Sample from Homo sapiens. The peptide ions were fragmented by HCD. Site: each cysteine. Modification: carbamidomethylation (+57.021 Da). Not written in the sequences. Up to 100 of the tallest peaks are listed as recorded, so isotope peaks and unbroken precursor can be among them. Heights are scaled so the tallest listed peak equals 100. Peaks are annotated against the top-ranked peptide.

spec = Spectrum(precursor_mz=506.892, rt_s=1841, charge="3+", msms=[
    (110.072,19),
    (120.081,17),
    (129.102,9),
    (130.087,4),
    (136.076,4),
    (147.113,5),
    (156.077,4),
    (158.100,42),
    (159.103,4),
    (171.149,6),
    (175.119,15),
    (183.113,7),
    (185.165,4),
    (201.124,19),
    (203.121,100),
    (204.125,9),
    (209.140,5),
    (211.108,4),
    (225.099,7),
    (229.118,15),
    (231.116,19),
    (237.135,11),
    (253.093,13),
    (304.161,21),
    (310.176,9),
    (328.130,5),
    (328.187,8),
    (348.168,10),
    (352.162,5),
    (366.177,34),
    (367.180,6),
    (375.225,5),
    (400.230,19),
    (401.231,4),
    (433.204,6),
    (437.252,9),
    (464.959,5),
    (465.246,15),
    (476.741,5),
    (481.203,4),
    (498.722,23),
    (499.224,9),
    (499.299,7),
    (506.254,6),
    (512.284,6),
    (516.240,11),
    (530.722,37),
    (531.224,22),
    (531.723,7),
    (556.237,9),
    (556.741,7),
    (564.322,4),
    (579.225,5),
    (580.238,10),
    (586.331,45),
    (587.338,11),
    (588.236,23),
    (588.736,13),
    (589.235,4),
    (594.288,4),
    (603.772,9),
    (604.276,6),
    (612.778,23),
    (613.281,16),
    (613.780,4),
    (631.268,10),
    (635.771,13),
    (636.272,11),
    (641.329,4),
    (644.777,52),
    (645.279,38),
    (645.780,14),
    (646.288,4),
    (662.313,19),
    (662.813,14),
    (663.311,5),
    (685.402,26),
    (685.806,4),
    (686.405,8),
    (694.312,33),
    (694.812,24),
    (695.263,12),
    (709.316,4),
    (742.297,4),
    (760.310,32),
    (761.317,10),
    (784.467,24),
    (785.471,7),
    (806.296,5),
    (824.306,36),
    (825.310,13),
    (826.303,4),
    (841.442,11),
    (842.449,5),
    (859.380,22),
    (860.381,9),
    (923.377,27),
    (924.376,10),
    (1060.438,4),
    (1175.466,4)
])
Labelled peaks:
175.119 → y1 +R
304.161 → y2 +E
433.204 → y3 +E
580.238 → y4 +M(+15.99)
695.263 → y5 +D
824.306 → y6 +E
923.377 → y7 +V
1060.438 → y8 +H
530.722 → y8++
1175.466 → y9 +D
588.236 → y9++
644.777 → y10++ +L
694.312 → y11++ +V
231.116 → b2 +MV
516.240 → y4-CH4SO
631.268 → y5-CH4SO
760.310 → y6-CH4SO
806.296 → y6-H2O
859.380 → y7-CH4SO
498.722 → y8-CH4SO++
556.237 → y9-CH4SO++
579.225 → y9-H2O++
612.778 → y10-CH4SO++
635.771 → y10-H2O++
662.313 → y11-CH4SO++
203.121 → a2
328.187 → int. VLD
352.162 → int. DHV
366.177 → int. LDH
465.246 → int. VLDH
481.203 → int. DHVE
110.072 → imm. H
204.125 → a2 13C
367.180 → int. LDH 13C
499.224 → y8-CH4SO++ 13C
531.224 → y8++ 13C
531.723 → y8++ 13C2
556.741 → y9-CH4SO++ 13C
588.736 → y9++ 13C
589.235 → y9++ 13C2
613.281 → y10-CH4SO++ 13C
613.780 → y10-CH4SO++ 13C2
636.272 → y10-H2O++ 13C
645.279 → y10++ 13C
645.780 → y10++ 13C2
646.288 → y10++ 13C3
662.813 → y11-CH4SO++ 13C
663.311 → y11-CH4SO++ 13C2
694.812 → y11++ 13C
761.317 → y6-CH4SO 13C
825.310 → y6 13C
860.381 → y7-CH4SO 13C
924.376 → y7 13C
Rank 1: MVLDHVEDM(+15.99)EER
P(correct): 99%
PTMs: oxidation on M9
Molecular formula: C61H99N17O24S2
Bonds covered: 11 of 11
From protein: DNA excision repair protein ERCC-6-like (ERCC6L, Q2NKX8)
Residues: 1102-1113
Taxon: Homo sapiens
Observed mass: 1517.654 Da
Residues whose order the peaks leave open: none